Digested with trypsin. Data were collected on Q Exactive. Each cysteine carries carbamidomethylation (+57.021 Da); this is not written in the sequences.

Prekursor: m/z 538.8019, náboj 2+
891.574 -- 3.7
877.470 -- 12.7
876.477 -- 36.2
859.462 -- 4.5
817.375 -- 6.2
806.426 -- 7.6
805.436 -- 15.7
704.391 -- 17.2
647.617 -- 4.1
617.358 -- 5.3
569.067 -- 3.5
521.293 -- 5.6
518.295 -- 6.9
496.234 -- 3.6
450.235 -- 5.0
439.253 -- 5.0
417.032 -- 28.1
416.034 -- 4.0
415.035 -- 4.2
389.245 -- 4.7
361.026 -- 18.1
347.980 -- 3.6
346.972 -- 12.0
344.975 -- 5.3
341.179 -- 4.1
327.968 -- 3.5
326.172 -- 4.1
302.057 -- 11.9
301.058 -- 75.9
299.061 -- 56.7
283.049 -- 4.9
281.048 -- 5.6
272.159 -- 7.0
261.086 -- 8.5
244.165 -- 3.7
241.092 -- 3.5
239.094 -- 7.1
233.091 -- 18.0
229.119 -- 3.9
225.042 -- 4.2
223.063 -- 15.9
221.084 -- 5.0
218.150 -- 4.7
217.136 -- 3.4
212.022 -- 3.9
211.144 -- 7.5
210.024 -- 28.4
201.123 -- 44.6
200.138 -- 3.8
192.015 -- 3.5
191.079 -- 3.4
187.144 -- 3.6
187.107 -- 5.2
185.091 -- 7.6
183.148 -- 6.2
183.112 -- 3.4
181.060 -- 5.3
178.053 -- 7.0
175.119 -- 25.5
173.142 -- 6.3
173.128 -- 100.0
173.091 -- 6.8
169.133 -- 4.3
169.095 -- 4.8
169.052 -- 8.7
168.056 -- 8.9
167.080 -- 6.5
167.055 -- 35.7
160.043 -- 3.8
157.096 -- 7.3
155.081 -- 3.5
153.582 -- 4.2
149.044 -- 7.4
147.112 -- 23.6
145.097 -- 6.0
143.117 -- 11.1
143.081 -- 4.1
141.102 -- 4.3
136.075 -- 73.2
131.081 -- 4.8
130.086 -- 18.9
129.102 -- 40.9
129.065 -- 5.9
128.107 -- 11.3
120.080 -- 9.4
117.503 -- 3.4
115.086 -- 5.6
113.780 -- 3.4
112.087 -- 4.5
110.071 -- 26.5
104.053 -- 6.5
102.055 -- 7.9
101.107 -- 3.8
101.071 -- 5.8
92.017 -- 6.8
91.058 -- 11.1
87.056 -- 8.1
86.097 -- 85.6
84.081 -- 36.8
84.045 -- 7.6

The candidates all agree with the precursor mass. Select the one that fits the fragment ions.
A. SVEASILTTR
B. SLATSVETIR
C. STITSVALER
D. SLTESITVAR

Answer: B, SLATSVETIR.

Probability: 0.90
Peak identities: 84.045 = Imm-E-18, 86.097 = Imm-L/I, 102.055 = Imm-E, 112.087 = Imm-R-17, 173.128 = a2, 175.119 = y1, 183.112 = b2-18, 201.123 = b2, 244.165 = a3, 272.159 = b3, 389.245 = y3, 518.295 = y4, 617.358 = y5, 704.391 = y6, 805.436 = y7, 859.462 = y8-17, 876.477 = y8